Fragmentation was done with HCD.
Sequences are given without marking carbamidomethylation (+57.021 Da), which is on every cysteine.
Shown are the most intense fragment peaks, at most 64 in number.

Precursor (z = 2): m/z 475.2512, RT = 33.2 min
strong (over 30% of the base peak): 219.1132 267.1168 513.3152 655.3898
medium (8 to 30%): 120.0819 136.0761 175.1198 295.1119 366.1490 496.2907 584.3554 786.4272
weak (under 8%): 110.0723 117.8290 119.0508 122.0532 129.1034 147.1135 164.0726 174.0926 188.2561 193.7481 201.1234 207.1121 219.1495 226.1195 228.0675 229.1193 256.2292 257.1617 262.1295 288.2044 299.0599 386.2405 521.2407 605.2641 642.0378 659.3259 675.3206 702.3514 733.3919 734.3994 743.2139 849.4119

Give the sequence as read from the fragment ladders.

In neutral form, the 2+ precursor at m/z 475.2512 has a mass of 948.488 Da.

Reading from the C-terminal end, the y series starts at water plus a proton (19.018):
y1 175.1198: +156.1020 = R
y2 288.2044: +113.0846 = L/I
y4 513.3152: +225.1108 = a gap (could be P + Q, in either order)
y5 584.3554: +71.0402 = A
y6 655.3898: +71.0344 = A
y7 786.4272: +131.0374 = M
From the final y ion to the full peptide (MH+): 163.07 = Y

b series, read from the N-terminus, starting from a proton (1.007):
b2 295.1119: +294.1046 = a gap (could be F + M(+15.99), or M + Y, in either order)
b3 366.1490: +71.0371 = A

That gives YMAA(225.1108 Da)LR; these steps do not settle the rest. Read L as L or I.

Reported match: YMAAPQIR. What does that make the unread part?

225.1108 Da is PQ, whose residues add up to 225.111.
Whole peptide: calculated 948.485 Da, measured 948.488.

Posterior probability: 99%
Peak identities:
mz,ion
136.08,Y immonium
175.12,y1
226.12,int(PQ)
257.16,y4^2
267.12,a2
288.20,y2
295.11,b2
366.15,b3
496.29,y4-NH3
513.32,y4
584.36,y5
655.39,y6
786.43,y7